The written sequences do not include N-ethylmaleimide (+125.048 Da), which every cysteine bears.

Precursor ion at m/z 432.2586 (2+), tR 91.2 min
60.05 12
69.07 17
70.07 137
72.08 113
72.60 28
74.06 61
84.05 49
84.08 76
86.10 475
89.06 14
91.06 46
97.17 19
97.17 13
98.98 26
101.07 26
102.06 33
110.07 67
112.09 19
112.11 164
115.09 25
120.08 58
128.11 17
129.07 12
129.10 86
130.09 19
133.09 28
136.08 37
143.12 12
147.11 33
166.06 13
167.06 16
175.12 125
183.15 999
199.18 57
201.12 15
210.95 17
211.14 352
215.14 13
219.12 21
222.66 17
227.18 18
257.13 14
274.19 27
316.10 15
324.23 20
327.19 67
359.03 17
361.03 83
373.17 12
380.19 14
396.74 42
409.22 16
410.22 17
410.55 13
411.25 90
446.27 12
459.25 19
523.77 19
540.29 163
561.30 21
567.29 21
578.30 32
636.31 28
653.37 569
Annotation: a1 70.07, imm V 72.08, imm E-H2O 84.05, imm L/I 86.10, imm E 102.06, imm H 110.07, imm R-NH3 112.09, y1 175.12, a2 183.15, internal-II-CO 199.18, b2 211.14, internal-II 227.18, y2 274.19, b3 324.23, y5++ 327.19, internal-IEH 380.19, y3 411.25, y4 540.29, y5 653.37
What it could be:
1. [Delta:H(2)C(2)]-AIIEHVR - 0.30

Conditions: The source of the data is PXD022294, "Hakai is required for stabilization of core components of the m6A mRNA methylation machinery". The sample was obtained from Drosophila melanogaster. The sample: strain: S2R+; material: cells; genotype: control knockdown (lacZ dsRNA). Digestion: trypsin. Run on Q Exactive Plus, fragmented with HCD.